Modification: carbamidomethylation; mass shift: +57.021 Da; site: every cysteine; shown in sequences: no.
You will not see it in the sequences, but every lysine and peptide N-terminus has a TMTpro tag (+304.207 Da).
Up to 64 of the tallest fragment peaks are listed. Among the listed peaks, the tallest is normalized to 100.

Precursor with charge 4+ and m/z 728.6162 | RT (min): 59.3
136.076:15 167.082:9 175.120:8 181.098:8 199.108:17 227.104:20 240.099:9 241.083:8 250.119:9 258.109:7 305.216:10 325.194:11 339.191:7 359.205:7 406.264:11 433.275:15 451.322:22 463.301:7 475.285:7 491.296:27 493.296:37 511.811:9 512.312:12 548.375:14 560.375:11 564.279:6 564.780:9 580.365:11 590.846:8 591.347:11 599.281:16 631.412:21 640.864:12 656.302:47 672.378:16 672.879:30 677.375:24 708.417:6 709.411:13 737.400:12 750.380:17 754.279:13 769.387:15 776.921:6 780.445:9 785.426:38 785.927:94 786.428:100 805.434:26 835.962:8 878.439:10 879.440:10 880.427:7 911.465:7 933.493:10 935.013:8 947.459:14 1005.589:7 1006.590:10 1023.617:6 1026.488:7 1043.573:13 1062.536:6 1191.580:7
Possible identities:
1. TSPCQS[Phospho]PTVPEYSAPSLPIRPSR 0.95
Molecular formula: C117[13C]7H201N32[15N]2O42PS
Calculated monoisotopic mass: 2910.4271 Da
Intensity explained: 24%
Protein: Synaptojanin-1 (Synj1, Q8CHC4)
Species: Mus musculus
Residues whose order the peaks leave open: P3-C4, S6-V9, P10-E11, S13-A14, P15-R20, P21-S22
Labelled peaks: 785.426 y14²⁺; 493.296 b2; 750.380 b4; 672.378 y12²⁺; 136.076 imm. Y; 947.459 b6-H3PO4; 591.347 y11²⁺+i; 406.264 b1; 305.216 cleaved tag; 879.440 b5+i; 878.439 b5; 511.811 y9²⁺; 590.846 y11²⁺; 175.120 y1; 475.285 b2-H2O; 359.205 y3; 1005.589 y9-NH3; 708.417 y6-NH3

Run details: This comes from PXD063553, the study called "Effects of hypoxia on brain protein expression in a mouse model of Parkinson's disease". Sample from Mus musculus. Sample conditions: strain: C57BL/6J; material: substantia nigra; extract: phosphopeptide enrichment (Fe-NTA); method: TMTpro multiplex, Orbitrap LC-MS/MS; mixed conditions: alpha-synuclein monomer or preformed fibril injection, normoxia (21% oxygen) or hypoxia (11% oxygen). The proteins underwent trypsin digestion. Which fragmentation method? HCD.